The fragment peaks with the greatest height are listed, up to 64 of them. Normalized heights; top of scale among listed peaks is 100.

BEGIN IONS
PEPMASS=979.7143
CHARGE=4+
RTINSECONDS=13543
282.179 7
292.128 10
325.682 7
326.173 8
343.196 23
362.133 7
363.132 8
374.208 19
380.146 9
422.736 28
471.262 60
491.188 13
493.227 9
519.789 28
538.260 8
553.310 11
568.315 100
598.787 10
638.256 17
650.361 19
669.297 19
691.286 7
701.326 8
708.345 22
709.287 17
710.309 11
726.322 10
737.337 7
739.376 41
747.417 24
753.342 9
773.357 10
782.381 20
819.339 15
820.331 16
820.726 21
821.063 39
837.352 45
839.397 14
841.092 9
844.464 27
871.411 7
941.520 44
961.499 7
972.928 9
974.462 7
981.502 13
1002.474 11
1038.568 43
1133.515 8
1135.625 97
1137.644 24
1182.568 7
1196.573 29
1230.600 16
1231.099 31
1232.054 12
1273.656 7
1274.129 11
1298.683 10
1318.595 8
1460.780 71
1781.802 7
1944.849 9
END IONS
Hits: {"M[Oxidation]SQQFAQPPGATNMIGYMGQTAYQYPPPPPPPPPSR": 0.90}
Formula: C176H259N45O51S3
Theoretical neutral mass: 3914.8219 Da
Error: +1.6 ppm
Explained intensity: 54%
Bonds covered: 13 of 35
Observed mass: 3914.828 Da
Peaks accounted for:
568.315 → y11++
1135.625 → y11+
471.262 → y9++
837.352 → b7+
941.520 → y9+
1038.568 → y10+
422.736 → y8++
519.789 → y10++
844.464 → y8+
747.417 → y7+
650.361 → y6+
374.208 → y7++
638.256 → b5+
709.287 → b6+
820.331 → b7-NH3+
819.339 → b7-H2O+
491.188 → b4+
553.310 → y5+
1298.683 → y12+
292.128 → int YQ
773.357 → b7-CH4SO+
363.132 → b3+
538.260 → int PPGATN
325.682 → y6++
691.286 → b6-H2O+

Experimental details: The sample was sourced from Homo sapiens. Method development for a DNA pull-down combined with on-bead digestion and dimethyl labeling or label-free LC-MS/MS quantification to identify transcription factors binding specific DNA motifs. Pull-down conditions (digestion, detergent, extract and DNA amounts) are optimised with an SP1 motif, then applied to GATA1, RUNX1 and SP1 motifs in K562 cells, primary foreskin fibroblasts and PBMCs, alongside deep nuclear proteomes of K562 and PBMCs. Experimental condition: strain: K562; treatment: none (nuclear proteome); extract: nuclear extract, FASP digest; method: label-free, SAX fractionation; fraction: SAX pH 8. The spectra were recorded with HCD fragmentation.